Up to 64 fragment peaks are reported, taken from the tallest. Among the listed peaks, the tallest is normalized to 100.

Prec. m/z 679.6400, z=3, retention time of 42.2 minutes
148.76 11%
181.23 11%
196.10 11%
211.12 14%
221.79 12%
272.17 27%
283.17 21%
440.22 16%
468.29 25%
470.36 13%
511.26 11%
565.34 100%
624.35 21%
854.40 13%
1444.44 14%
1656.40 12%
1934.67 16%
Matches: {"ARPDALDDDADSDDPPVPR": "fairly confident"}
Intensity explained: 71% | Organism: Nitrospira moscoviensis | Observed mass: 2035.898 Da | Residues the ladder does not order: A1-D4, D9-D14, P16-V17, P18-R19
Fragment matches: y2 +PR at 272.17; y4 +PV at 468.29; y5 +P at 565.34; y5++ at 283.17; b4 at 440.22; b5 +A at 511.26; b6 +L at 624.35; b8 +DD at 854.40; b2-NH3 at 211.12

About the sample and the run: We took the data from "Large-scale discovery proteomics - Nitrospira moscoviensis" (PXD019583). Sample origin: Nitrospira moscoviensis. Conditions of this sample: run type: fraction series; strain: M-1; genome: NZ_CP011801.1; material: cells; medium: NOB mineral salts medium with nitrite; setting: membrane bioreactor, steady state; extract: soluble protein fraction, high pH reversed-phase fractionated; fraction: high pH fraction 1. Protease used: trypsin. For these measurements the instrument was Q Exactive.